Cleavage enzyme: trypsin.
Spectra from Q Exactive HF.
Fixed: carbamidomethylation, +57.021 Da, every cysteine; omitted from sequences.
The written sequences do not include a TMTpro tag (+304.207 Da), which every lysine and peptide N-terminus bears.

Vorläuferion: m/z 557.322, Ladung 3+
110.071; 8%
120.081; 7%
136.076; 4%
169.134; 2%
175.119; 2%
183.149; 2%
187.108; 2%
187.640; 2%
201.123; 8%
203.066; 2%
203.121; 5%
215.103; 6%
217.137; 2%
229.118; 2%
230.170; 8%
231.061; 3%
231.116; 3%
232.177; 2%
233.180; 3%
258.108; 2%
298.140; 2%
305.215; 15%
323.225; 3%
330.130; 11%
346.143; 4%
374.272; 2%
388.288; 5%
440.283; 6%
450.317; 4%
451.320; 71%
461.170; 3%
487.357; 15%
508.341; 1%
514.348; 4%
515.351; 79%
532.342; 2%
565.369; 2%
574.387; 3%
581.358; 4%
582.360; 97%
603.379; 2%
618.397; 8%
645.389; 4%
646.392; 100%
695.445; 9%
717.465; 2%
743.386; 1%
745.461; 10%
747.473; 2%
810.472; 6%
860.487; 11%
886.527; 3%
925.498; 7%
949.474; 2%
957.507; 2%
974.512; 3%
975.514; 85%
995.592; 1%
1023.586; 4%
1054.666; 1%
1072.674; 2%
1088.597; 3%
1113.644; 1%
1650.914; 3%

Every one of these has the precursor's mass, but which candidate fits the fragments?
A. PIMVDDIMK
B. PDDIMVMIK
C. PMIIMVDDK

Answer: A, PIMVDDIMK. The matched b and y ions number 11 for A, 3 for B and 2 for C.

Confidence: firm, 99%
Peak identities:
* 451.32 = y1
* 582.36 = y2
* 695.45 = y3
* 810.47 = y4
* 925.50 = y5
* 515.35 = b2
* 646.39 = b3
* 745.46 = b4
* 860.49 = b5
* 975.51 = b6
* 1088.60 = b7
* 957.51 = b6-H2O
* 374.27 = a1
* 487.36 = a2
* 618.40 = a3
* 717.47 = a4
* 187.11 = internal VD-CO
* 201.12 = internal DI-CO
* 203.07 = internal DD-CO
* 203.12 = internal MV-CO
* 215.10 = internal VD
* 229.12 = internal DI
* 231.06 = internal DD
* 231.12 = internal MV
* 330.13 = internal VDD
* 346.14 = internal MVD
* 461.17 = internal MVDD
* 305.22 = cleaved tag